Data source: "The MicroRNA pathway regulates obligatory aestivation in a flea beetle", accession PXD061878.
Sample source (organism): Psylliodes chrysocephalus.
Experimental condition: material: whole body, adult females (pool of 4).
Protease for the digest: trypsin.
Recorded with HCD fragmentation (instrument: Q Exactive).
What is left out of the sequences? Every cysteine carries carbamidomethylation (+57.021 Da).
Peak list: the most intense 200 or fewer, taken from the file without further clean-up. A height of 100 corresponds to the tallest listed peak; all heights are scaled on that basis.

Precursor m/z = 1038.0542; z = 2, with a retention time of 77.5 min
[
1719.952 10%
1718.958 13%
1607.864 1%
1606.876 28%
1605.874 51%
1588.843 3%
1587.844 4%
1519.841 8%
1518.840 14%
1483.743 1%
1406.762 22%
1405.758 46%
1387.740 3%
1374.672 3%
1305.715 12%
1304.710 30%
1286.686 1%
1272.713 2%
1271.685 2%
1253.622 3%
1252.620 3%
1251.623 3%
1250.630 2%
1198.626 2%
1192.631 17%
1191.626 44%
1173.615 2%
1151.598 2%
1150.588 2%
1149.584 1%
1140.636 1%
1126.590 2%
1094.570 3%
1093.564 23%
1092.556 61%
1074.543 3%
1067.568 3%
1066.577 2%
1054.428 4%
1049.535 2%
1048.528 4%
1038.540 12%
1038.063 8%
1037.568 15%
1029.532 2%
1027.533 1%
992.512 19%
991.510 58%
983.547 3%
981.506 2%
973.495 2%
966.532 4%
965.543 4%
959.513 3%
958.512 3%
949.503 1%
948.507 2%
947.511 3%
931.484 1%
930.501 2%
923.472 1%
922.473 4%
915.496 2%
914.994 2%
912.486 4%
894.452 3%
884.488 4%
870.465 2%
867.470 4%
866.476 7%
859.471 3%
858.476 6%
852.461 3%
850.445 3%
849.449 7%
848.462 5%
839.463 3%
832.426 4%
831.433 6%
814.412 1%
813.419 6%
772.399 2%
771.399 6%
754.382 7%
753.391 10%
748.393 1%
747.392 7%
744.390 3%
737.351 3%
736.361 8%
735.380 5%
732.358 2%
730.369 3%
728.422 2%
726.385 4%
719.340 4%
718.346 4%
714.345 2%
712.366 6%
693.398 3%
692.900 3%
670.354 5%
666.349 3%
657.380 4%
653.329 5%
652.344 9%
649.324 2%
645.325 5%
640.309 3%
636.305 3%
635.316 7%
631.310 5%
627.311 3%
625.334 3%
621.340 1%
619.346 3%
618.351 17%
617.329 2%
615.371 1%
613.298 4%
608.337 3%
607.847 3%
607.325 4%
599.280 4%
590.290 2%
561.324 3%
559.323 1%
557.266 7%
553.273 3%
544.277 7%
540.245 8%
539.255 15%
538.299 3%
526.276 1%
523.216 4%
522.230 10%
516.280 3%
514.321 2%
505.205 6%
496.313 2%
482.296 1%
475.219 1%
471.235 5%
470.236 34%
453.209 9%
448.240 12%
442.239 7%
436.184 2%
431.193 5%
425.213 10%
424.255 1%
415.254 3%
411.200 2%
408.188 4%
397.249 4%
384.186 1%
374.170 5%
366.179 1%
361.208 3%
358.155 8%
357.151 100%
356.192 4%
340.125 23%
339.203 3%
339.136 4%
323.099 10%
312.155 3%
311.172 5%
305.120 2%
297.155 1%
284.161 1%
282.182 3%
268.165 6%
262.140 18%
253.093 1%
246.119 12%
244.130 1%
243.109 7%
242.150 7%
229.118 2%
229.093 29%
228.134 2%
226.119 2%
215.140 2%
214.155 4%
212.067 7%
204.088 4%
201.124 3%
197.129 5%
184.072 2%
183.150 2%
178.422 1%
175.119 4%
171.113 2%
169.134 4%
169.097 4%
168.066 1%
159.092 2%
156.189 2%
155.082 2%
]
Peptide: NNQISLTLVTPFEGLSVKD
Confidence: high, 99%
Runners-up: none found
Mods: none
Molecular formula: C92H151N23O31
Precursor mass error: -0.4 ppm
Matched intensity: 67%
Cleavages seen: 16 of 18
Taxon: Psylliodes chrysocephalus
Precursor neutral mass: 2074.094 Da
Labelled peaks: 171.113: internal GL, 197.129: internal LT-H2O, 201.124: internal IS, 212.067: b(2)-NH3, 214.155: internal QI-CO, 215.140: internal LT, 229.093: b(2), 242.150: internal QI, 243.109: internal NQ, 244.130: y(2)-H2O, 262.140: y(2), 340.125: b(3)-NH3, 356.192: internal NQI, 357.151: b(3), 358.155: b(3) iso1, 361.208: y(3), 374.170: internal PFE, 415.254: internal ISLT, 431.193: internal PFEG, 442.239: a(4), 448.240: y(4), 453.209: b(4)-NH3, 470.236: b(4), 471.235: b(4) iso1, 475.219: internal TPFE, 539.255: b(5)-H2O, 540.245: b(5)-NH3, 544.277: internal PFEGL, 557.266: b(5), 561.324: y(5), 618.351: y(6), 631.310: internal PFEGLS, 652.344: b(6)-H2O, 653.329: b(6)-NH3, 670.354: b(6), 747.392: y(7), 748.393: y(7) iso1, 753.391: b(7)-H2O, 771.399: b(7), 772.399: b(7) iso1, 866.476: b(8)-H2O, 884.488: b(8), 894.452: y(8), 965.543: b(9)-H2O, 966.532: b(9)-NH3, 973.495: y(9)-H2O, 983.547: b(9), 991.510: y(9), 992.512: y(9) iso1, 1029.532: prec-NH3++, 1067.568: b(10)-NH3, 1074.543: y(10)-H2O, 1092.556: y(10), 1093.564: y(10) iso1, 1094.570: y(10) iso2, 1173.615: y(11)-H2O, 1191.626: y(11), 1192.631: y(11) iso1, 1304.710: y(12), 1305.715: y(12) iso1, 1387.740: y(13)-H2O, 1405.758: y(13), 1406.762: y(13) iso1, 1518.840: y(14), 1519.841: y(14) iso1, 1605.874: y(15), 1606.876: y(15) iso1, 1718.958: y(16), 1719.952: y(16) iso1